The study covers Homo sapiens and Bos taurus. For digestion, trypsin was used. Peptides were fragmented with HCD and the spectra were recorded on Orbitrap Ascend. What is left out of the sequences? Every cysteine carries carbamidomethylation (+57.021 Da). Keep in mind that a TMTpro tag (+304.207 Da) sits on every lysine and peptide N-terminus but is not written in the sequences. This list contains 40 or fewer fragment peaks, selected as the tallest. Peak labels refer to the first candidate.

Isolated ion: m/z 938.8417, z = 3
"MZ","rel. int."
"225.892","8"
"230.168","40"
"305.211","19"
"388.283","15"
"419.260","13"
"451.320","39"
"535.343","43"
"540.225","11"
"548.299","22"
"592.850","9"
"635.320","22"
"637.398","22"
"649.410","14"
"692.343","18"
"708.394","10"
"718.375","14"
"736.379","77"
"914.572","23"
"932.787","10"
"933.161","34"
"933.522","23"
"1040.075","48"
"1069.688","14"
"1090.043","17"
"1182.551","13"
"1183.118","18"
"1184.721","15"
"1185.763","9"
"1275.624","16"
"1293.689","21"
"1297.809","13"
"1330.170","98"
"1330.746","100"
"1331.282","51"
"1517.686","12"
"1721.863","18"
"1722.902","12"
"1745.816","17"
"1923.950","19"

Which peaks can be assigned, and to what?
y1+ +K 451.320 | y2+ +W 637.398 | y3+ +K 1069.688 | y4+ +D 1184.721 | y5+ +L 1297.809 | y5++ 649.410 | y12++ 1040.075 | b1+ +N 419.260 | b2+ +E 548.299 | b3+ +S 635.320 | b4+ +T 736.379 | b9+ 1275.624 | b13+ 1745.816 | b4-H2O+ 718.375 | parent-NH3+++ 933.161 | internal-PPSEE 540.225

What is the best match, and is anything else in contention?
NESTPPSEELELDKWK
Confidence: firm

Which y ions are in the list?
y1, y2, y3, y4, y5 and y12.

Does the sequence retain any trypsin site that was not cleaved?
1, C-terminal to K14.

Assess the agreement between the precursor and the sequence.
Error -8.4 ppm vs. calculated m/z 938.8496.